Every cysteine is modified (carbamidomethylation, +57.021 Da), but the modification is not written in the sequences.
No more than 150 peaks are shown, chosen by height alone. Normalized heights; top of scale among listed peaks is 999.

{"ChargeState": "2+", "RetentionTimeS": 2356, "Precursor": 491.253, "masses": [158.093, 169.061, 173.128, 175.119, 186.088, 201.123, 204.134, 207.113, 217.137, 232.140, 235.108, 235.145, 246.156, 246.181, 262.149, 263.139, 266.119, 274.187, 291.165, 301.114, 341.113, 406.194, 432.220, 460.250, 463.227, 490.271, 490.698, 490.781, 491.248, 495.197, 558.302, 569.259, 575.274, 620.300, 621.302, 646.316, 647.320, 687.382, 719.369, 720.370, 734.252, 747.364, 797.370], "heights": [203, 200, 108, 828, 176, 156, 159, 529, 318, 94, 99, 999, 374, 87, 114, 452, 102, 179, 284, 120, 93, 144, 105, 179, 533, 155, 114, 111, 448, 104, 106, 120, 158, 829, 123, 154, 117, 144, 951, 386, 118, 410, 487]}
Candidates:
1) VYVTSGEAR	0.99
Modifications: none
Calculated monoisotopic mass: 980.4927 Da
Matched intensity: 47%
Source protein: Uncharacterized protein (SPO3565, Q5LMJ8)
Protein's organism: Ruegeria pomeroyi
Neutral mass: 980.491 Da
Explained peaks:
175.119 y1
246.156 y2
432.220 y4
620.300 y6
719.369 y7
263.139 b2
158.093 y1-NH3
235.145 a2
173.128 internal VT-CO
201.123 internal VT
621.302 y6 isotope
720.370 y7 isotope
Likely also present: GQDLYDSGK, 2+, precursor 491.73. Ions: b2 186.088, y2 204.134, y3 291.165, b3 301.114, y4 406.194, y5 569.259, y7 797.370

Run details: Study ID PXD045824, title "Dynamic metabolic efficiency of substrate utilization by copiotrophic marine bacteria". Organisms in this study: Alteromonas macleodii and Ruegeria pomeroyi DSS-3. Experimental condition: strain: DSS-3; material: cells; medium: acetate. Proteolytic enzyme: trypsin. Instrument for these spectra: Orbitrap Fusion.